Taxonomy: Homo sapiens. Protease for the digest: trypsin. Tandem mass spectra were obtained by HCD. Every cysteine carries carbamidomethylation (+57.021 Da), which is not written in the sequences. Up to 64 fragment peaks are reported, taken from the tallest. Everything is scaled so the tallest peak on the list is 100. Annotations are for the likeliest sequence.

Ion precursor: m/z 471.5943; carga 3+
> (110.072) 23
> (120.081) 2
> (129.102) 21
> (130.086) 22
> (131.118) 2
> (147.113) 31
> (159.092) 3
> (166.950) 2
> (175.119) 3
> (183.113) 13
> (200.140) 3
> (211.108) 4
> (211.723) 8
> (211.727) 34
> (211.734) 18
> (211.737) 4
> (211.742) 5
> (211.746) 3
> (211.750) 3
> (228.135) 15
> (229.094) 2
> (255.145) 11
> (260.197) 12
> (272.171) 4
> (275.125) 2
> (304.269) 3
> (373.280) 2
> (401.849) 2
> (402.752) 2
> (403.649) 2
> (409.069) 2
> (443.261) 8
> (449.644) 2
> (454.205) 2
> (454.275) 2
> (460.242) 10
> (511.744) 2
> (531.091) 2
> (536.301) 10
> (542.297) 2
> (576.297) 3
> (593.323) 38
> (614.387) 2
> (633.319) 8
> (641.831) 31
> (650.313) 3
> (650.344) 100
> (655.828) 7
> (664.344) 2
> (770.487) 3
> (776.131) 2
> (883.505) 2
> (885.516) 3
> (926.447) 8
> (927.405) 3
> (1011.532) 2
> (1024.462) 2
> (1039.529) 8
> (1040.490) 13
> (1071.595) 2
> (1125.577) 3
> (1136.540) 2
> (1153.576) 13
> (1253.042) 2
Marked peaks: 129.102 y1-H2O | 130.086 y1-NH3 | 147.113 y1 | 159.092 immonium W | 200.140 a2 | 211.108 b2-NH3 | 228.135 b2 | 229.094 int(NN) | 260.197 y2 | 373.280 y3 | 443.261 y8^2 | 511.744 b9-H2O^2 | 536.301 y9^2 | 593.323 y10^2 | 614.387 y6 | 641.831 y11-NH3^2 | 650.344 y11^2 | 770.487 y7 | 885.516 y8 | 1040.490 b9 | 1071.595 y9 | 1125.577 a10 | 1136.540 b10-NH3 | 1153.576 b10
Candidate: INNWDRGPSLIK [almost certain, 99%]
Chemical formula: C63H101N19O18
Matched intensity: 61%
Cleavages seen: 9 of 11
Species: Homo sapiens
Precursor neutral mass: 1411.761 Da